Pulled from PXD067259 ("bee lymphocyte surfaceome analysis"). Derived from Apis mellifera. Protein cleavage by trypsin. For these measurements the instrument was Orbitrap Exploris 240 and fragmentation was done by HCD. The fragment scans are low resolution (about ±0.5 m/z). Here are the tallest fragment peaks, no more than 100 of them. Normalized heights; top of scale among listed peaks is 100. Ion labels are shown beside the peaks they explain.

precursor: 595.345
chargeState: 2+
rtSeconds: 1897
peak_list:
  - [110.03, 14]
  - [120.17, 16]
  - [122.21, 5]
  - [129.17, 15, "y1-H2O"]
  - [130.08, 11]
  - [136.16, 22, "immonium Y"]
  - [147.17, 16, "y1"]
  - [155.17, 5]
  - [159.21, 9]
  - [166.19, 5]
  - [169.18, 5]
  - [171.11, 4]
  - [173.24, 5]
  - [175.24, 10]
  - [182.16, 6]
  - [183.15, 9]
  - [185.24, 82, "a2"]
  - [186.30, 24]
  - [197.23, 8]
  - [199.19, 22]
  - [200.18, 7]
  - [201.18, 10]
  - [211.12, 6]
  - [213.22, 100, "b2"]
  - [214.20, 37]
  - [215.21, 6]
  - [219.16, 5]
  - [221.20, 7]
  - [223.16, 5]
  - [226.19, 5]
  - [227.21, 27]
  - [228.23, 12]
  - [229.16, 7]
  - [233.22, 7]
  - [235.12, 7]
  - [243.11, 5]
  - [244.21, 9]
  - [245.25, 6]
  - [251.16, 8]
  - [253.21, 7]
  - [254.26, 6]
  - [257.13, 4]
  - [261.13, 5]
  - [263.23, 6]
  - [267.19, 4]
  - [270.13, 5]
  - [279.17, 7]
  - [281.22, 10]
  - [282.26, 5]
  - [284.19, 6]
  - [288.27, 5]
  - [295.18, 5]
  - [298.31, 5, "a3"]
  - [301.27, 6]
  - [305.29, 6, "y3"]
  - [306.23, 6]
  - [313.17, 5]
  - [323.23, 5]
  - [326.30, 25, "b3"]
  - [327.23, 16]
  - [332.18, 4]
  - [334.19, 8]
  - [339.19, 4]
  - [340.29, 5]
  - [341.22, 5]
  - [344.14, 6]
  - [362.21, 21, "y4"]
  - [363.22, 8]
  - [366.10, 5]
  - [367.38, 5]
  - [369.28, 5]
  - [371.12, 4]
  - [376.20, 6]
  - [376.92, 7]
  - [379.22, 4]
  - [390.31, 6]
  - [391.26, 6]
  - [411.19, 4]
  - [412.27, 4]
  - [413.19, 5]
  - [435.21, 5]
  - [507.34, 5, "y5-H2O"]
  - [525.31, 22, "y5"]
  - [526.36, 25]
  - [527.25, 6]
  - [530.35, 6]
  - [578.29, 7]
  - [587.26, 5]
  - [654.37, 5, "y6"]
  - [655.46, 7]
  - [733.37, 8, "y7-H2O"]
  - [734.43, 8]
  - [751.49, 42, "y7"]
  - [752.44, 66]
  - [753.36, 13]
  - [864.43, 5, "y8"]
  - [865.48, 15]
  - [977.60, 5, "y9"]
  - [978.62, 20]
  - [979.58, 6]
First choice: IVLLPEYGGTK (confidence 0.99)
Modifications: none
Bond coverage: 8 of 10
Protein match: 10 kDa heat shock protein, mitochondrial (552531, A0A7M7RB30)
Location: 71-81
Species: Apis mellifera
Observed mass: 1188.675 Da
Residues the ladder does not order: I1-V2, G9-T10